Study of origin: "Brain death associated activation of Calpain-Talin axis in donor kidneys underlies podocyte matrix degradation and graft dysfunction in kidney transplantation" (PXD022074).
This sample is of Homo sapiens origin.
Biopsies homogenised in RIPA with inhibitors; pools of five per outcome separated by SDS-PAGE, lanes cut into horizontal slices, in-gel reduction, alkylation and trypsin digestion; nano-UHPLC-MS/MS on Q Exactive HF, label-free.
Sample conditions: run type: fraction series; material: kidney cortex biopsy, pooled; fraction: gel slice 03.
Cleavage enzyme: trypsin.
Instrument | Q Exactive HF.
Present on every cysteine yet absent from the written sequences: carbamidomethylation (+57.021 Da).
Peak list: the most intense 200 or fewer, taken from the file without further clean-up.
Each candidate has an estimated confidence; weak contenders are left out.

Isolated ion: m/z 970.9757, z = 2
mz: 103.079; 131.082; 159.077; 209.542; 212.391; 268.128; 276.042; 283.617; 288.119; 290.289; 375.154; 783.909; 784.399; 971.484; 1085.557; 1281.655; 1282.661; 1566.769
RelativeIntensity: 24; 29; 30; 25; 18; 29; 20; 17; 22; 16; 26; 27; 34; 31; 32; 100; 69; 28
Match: SAESPTSPVTSETGSTFKK
Estimated confidence: 90%
Modified residues: none | Calculated monoisotopic mass: 1939.9375 Da | Error: -0.3 ppm | Cleavages seen: 5 of 18 | Protein match: A-kinase anchor protein 12 (AKAP12, Q02952) | Observed mass: 1939.937 Da | Order taken from the database: S1-A2, P5-S7, P8-V9, T10-K19
Peak labels: 131.082: a2+; 159.077: b2+; 288.119: b3+; 375.154: b4+; 783.909: y15++; 1085.557: y10+; 1281.655: y12+; 1282.661: y12+ isotope